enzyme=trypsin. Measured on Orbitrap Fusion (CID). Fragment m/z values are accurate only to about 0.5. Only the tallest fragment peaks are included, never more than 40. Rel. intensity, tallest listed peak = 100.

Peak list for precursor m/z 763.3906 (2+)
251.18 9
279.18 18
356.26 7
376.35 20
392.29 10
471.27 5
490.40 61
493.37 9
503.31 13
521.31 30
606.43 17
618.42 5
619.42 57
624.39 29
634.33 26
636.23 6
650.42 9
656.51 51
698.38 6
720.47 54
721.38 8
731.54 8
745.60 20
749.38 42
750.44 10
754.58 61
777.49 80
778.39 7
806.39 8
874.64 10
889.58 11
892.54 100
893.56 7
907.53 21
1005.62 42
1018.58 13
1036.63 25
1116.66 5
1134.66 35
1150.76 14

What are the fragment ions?
376.35 -> y1; 490.40 -> y2; 619.42 -> y3; 720.47 -> y4; 777.49 -> y5; 892.54 -> y6; 1005.62 -> y7; 1134.66 -> y8; 624.39 -> y9^2; 279.18 -> b2; 392.29 -> b3; 521.31 -> b4; 634.33 -> b5; 749.38 -> b6; 806.39 -> b7; 907.53 -> b8; 1036.63 -> b9; 1116.66 -> y8-H2O; 503.31 -> b4-H2O; 731.54 -> b6-H2O; 889.58 -> b8-H2O; 1018.58 -> b9-H2O; 251.18 -> a2; 493.37 -> a4; 606.43 -> a5; 754.58 -> parent-H2O^2; 750.44 -> b6 13C; 778.39 -> y5 13C; 893.56 -> y6 13C

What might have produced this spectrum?
FMIELDGTENK(tmt) (confidence 99%)

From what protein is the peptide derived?
Beta-enolase (Eno3, P21550), residues 93 to 103.

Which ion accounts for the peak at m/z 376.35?
Identity of m/z 376.35: y1 - the last residue (K), charge 1+.

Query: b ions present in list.
b2, b3, b4, b5, b6, b7, b8 and b9.

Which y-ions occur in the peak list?
y1, y2, y3, y4, y5, y6, y7, y8 and y9.